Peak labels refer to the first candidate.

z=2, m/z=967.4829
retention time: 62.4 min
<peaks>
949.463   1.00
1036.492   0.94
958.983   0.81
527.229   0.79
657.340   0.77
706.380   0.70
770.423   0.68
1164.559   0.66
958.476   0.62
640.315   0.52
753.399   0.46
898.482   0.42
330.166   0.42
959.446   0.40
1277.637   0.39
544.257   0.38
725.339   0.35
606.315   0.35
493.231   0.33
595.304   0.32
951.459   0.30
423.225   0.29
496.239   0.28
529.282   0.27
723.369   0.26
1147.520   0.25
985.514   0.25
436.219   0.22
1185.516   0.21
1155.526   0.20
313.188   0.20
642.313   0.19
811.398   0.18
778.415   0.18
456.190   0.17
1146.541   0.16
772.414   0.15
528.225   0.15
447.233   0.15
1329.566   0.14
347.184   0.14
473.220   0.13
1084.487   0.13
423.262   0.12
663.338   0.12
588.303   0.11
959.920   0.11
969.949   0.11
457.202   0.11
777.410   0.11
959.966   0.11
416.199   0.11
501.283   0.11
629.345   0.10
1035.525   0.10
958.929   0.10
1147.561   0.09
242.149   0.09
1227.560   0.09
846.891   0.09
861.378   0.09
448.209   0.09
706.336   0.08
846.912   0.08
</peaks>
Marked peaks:
m/z 423.262: y3 +YLK
m/z 723.369: y6 +GQD
m/z 949.463: y8 +PE
m/z 1036.492: y9 +S
m/z 1164.559: y10 +Q
m/z 1277.637: y11 +I
m/z 811.398: y14^2 +C[+57.0215]AL
m/z 846.912: y15^2 +A
m/z 242.149: b2 +QL
m/z 313.188: b3 +A
m/z 473.220: b4 +C[+57.0215]
m/z 544.257: b5 +A
m/z 657.340: b6 +L
m/z 770.423: b7 +I
m/z 898.482: b8 +Q
m/z 985.514: b9 +S
m/z 706.336: y6-17
m/z 1146.541: y10-18
m/z 1147.520: y10-17
m/z 456.190: b4-17
m/z 527.229: b5-17
m/z 640.315: b6-17
m/z 753.399: b7-17
m/z 629.345: a6
m/z 958.476: parent-18^2
m/z 958.983: parent-17^2
m/z 416.199: internal-LAC[+57.0215]A
Hits:
#1 QLAC[+57.0215]ALIQSPEGQDYLK (0.99)
PTMs: carbamidomethylation on C4; Error: -5.3 ppm; Matched intensity: 59%; Backbone bonds with an ion: 10 of 16; Order not shown by the fragments: Q1-L2, P10-E11, G12-D14, Y15-K17

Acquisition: Material from Adineta vaga was analysed. Digest: trypsin. Instrument used: timsTOF Pro.